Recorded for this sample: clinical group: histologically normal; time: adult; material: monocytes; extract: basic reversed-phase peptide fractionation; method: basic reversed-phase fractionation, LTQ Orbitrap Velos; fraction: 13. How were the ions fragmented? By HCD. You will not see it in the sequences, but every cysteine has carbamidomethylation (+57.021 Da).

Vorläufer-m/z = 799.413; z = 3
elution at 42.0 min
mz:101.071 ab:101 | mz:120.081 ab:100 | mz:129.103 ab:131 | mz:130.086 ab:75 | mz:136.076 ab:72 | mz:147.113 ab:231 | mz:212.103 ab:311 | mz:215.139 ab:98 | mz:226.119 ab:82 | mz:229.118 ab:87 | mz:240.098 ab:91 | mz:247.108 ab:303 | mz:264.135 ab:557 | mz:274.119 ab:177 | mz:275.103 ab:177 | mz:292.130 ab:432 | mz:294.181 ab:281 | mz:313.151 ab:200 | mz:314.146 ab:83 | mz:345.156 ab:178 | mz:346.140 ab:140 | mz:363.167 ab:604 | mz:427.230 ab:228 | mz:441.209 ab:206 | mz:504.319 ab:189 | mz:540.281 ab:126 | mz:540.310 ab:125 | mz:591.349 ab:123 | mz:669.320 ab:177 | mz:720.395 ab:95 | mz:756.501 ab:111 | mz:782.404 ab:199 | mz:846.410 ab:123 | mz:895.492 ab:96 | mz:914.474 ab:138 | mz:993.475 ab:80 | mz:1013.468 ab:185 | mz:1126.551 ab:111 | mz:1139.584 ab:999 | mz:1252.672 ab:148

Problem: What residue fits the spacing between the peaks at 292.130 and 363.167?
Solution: The gap comes to 71.037. The residue that fits is alanine (A), residue mass 71.037.

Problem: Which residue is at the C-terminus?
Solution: Lysine (K)

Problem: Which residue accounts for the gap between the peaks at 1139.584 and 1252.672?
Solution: The two peaks differ by 113.088; this matches leucine or isoleucine (L/I), residue mass 113.084.

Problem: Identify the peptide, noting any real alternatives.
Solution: QYAPNTQVEILPQGHESPIFK
Certainty: 99%

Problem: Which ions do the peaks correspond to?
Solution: 147.11 y1, 294.18 y2, 504.32 y4, 591.35 y5, 720.40 y6, 914.47 y8, 1139.58 y10, 1252.67 y11, 292.13 b2, 363.17 b3, 129.10 y1-H2O, 130.09 y1-NH3, 274.12 b2-H2O, 275.10 b2-NH3, 345.16 b3-H2O, 346.14 b3-NH3, 1013.47 b9-H2O, 1126.55 b10-H2O, 101.07 a1, 264.14 a2, 212.10 internal PN, 226.12 internal PQ, 229.12 internal VE, 313.15 internal PNT, 441.21 internal PNTQ, 540.28 internal PNTQV, 669.32 internal PNTQVE, 120.08 Imm-F, 136.08 Imm-Y

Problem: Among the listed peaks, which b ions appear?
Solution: b2 and b3.

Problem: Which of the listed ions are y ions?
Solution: y1, y2, y4, y5, y6, y8, y10 and y11.

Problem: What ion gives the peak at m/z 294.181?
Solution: m/z 294.181 is due to y2, that is, the last 2 residues (FK), charge 1+.